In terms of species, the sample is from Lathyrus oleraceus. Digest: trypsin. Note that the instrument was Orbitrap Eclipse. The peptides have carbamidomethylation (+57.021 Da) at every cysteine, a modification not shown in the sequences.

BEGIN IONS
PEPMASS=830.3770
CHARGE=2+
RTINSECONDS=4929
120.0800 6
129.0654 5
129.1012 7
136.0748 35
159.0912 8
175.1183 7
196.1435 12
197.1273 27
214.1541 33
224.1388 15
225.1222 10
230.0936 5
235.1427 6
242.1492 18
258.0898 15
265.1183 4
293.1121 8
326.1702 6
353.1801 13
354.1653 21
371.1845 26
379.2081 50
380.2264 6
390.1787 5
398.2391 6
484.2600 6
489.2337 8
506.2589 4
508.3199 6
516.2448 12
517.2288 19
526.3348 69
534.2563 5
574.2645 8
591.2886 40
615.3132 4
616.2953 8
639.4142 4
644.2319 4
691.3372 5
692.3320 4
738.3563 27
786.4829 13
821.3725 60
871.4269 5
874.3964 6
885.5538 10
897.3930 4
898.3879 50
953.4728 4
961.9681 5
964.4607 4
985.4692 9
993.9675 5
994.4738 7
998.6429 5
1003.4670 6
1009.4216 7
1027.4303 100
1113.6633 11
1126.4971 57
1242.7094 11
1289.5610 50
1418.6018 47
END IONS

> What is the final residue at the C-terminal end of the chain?
Arginine, written R.

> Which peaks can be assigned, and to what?
175.1183 is y1; 379.2081 is y3; 591.2886 is y5; 738.3563 is y6; 898.3879 is y7; 1027.4303 is y8; 1126.4971 is y9; 1289.5610 is y10; 1418.6018 is y11; 242.1492 is b2; 534.2563 is b4; 574.2645 is y5-17; 1009.4216 is y8-18; 224.1388 is b2-18; 225.1222 is b2-17; 353.1801 is b3-18; 354.1653 is b3-17; 516.2448 is b4-18; 517.2288 is b4-17; 615.3132 is b5-18; 616.2953 is b5-17; 214.1541 is a2; 506.2589 is a4; 821.3725 is parent-18^2+; 265.1183 is internal EY-28; 293.1121 is internal EY; 120.0800 is F immonium; 136.0748 is Y immonium

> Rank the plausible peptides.
QLEYVECFPDGFR, 0.99

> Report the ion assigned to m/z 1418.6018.
The peak at m/z 1418.6018 belongs to y11, i.e. the last 11 residues (EYVECFPDGFR), charge 1+.

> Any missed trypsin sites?
No missed sites.

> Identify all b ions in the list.
b2 and b4.

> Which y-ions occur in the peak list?
y1, y3, y5, y6, y7, y8, y9, y10 and y11.